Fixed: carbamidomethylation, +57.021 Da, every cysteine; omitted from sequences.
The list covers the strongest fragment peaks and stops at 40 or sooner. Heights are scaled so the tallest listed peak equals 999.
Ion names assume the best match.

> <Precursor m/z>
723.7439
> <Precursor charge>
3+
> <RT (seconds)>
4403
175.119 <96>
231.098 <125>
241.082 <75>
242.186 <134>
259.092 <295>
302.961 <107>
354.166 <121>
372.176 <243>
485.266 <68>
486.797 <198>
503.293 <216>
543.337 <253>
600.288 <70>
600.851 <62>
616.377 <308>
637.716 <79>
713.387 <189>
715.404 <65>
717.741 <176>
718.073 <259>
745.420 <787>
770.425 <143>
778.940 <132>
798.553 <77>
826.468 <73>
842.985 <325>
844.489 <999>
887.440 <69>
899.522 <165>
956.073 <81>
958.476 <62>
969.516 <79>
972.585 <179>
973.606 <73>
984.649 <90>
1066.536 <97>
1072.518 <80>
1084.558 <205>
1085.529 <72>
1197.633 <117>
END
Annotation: y1 +R 175.119 | y4 +SQL 503.293 | y5 +L 616.377 | y6 +E 745.420 | y7 +V 844.489 | y8 +K 972.585 | y8(2+) 486.797 | y9(2+) +L 543.337 | y10(2+) +D 600.851 | y13(2+) +QLD 778.940 | y14(2+) +K 842.985 | y15(2+) +L 899.522 | y16(2+) +L 956.073 | y16(3+) 637.716 | b2 +EE 259.092 | b3 +L 372.176 | b4 +L 485.266 | b8 969.516 | b9 +D 1084.558 | b10 +L 1197.633 | y13-NH3(2+) 770.425 | b2-H2O 241.082 | b3-H2O 354.166 | b9-H2O 1066.536 | a2 231.098 | p-H2O(3+) 717.741 | p-NH3(3+) 718.073 | internal-LK 242.186
Candidate: EELLKQLDDLKVELSQLR 99%
Precursor error: +2.1 ppm
Explained intensity: 85%
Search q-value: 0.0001
Protein match: Large ribosomal subunit protein uL29 (RPL35, P42766)
Protein positions: 15-32
Order not shown by the fragments: Q6-D8, S15-L17

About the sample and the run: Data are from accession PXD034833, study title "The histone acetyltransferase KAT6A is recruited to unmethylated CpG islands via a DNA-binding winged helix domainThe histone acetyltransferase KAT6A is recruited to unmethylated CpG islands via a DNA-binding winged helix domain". The biological material was derived from Homo sapiens. Experimental condition: strain: HEK293; material: cells; extract: FLAG immunoprecipitation. The protein sample was treated with trypsin for digestion. Data were collected with HCD fragmentation on Q Exactive HF.